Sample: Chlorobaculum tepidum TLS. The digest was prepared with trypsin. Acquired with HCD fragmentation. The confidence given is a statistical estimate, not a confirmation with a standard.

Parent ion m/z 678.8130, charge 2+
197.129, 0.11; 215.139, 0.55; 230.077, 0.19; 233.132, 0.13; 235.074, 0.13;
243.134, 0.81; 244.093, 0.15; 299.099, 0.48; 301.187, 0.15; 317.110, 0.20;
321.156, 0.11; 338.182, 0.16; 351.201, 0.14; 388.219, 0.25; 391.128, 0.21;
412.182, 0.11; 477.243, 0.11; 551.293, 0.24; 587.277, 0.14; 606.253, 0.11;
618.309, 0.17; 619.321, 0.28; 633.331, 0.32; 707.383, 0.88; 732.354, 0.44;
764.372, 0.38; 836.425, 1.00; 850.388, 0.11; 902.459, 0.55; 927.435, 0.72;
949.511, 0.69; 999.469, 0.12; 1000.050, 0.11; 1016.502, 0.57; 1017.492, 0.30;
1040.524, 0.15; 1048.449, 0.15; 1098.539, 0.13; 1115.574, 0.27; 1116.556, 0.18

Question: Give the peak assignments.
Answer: y_4 (477.243), y_6 (633.331), y_7 (764.372), y_8 (927.435), y_9 (1040.524), b_2 (230.077), b_3 (317.110), b_3-H2O (299.099), b_4-H2O (412.182)

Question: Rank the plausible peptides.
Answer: DNSIYMGVSSQR 0.99
Further peaks fit a co-eluting peptide: IEVNGLNTESGPK, charge 2, m/z 679.35; its peaks: b_2 (243.134), y_3 (301.187), y_4 (388.219), y_6 (618.309), y_7 (732.354), y_9 (902.459), y_10 (1016.502), y_11 (1115.574)